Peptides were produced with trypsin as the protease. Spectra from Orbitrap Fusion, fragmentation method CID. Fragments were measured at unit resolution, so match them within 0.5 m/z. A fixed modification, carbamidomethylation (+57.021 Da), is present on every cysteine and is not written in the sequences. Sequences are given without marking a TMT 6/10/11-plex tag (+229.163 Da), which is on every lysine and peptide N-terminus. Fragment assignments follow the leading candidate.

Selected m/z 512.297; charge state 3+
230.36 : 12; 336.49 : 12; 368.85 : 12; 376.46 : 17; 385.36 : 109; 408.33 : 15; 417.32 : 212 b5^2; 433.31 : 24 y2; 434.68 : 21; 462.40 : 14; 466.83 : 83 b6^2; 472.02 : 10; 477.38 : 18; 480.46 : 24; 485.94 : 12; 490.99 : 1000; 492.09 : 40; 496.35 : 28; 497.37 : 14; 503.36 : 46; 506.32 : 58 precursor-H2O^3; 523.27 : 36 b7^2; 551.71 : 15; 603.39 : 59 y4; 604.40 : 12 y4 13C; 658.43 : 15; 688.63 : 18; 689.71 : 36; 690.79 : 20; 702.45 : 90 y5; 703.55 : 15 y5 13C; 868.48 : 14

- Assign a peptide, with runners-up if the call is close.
  RGQM(+15.99)DVLGGK (near certain)

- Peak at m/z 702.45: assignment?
  For m/z 702.45, the assignment is y5: the last 5 residues (VLGGK), charge 1+.